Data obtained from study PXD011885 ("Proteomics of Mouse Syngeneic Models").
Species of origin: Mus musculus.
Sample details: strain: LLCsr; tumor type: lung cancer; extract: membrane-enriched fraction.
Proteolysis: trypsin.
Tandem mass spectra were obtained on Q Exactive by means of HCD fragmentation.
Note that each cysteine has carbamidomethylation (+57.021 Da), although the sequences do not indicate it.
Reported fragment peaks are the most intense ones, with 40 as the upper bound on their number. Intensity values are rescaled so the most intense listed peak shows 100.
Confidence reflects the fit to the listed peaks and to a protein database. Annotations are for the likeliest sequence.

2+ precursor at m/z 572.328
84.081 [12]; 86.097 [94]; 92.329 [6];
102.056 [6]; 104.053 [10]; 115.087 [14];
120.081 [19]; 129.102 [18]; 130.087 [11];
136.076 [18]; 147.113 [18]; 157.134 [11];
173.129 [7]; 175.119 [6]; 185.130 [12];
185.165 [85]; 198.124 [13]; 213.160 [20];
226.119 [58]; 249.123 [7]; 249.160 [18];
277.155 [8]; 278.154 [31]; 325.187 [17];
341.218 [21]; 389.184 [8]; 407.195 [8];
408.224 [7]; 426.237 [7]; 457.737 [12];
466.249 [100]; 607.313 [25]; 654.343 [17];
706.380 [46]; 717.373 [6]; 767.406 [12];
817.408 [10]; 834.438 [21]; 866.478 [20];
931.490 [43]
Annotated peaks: [(147.113, "y(1)"), (278.154, "y(2)"), (407.195, "y(3)"), (607.313, "y(5)"), (706.380, "y(6)"), (834.438, "y(7)"), (931.490, "y(8)"), (466.249, "y(8)(2+)"), (213.160, "b(2)"), (129.102, "y(1)-18"), (130.087, "y(1)-17"), (389.184, "y(3)-18"), (817.408, "y(7)-17"), (457.737, "y(8)-17(2+)"), (185.165, "a(2)"), (198.124, "internal PQ-28"), (226.119, "internal PQ"), (325.187, "internal PQV"), (426.237, "internal PQVT"), (654.343, "internal PQVTVE"), (84.081, "K-17 immonium"), (86.097, "L/I immonium"), (102.056, "E immonium"), (104.053, "M immonium")]
Potential peptides:
1. VIPQVTVEMK (prob. 99%)
Elemental formula: C51H90N12O15S
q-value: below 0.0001
Order not fixed by the main ion series: V1-I2, T6-V7